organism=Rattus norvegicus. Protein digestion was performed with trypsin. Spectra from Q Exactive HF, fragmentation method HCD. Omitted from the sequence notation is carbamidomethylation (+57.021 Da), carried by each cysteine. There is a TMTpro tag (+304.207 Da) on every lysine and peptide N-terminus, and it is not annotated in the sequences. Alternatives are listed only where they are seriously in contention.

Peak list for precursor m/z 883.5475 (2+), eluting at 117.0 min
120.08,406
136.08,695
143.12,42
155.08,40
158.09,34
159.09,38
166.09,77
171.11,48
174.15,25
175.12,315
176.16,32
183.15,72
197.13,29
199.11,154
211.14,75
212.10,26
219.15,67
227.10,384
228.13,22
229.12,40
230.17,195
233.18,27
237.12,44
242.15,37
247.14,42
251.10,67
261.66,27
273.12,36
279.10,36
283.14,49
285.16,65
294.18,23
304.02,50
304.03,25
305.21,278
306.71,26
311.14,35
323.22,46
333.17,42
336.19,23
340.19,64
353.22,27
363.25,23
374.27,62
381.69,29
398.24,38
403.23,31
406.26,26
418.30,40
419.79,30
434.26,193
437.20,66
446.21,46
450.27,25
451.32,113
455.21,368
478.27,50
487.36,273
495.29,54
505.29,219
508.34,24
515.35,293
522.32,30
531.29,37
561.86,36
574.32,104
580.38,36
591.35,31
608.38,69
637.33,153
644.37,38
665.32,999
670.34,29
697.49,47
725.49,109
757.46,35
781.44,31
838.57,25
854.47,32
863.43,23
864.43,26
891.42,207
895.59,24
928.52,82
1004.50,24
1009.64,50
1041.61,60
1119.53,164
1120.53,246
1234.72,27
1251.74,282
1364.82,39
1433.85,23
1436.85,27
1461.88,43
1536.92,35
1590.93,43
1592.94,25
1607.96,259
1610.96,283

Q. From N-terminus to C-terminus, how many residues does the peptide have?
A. Residues: 13.

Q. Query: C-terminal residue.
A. R (arginine).

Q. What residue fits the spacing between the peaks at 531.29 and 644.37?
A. Taking the difference yields 113.08, in agreement with leucine or isoleucine (L/I), residue mass 113.08.

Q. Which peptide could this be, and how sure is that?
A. PLPLLGNLLQLDR
Assignment confidence: near certain

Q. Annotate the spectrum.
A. 158.09 = y1-NH3, 175.12 = y1, 273.12 = y2-NH3, 305.21 = intact tag, 374.27 = a1, 403.23 = y3, 487.36 = a2, 515.35 = b2, 531.29 = y4, 644.37 = y5, 697.49 = a4, 725.49 = b4, 757.46 = y6, 838.57 = b5, 854.47 = y7-NH3, 895.59 = b6, 928.52 = y8, 1009.64 = b7, 1041.61 = y9, 1234.72 = y11-NH3, 1251.74 = y11, 1364.82 = y12

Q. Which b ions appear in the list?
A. b2, b4, b5, b6 and b7.

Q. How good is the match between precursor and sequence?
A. Compared with the calculated m/z (883.5466), the error amounts to +1.0 ppm.

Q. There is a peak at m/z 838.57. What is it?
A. The peak at m/z 838.57 is assigned to b5, which represents the first 5 residues (PLPLL), charge 1+.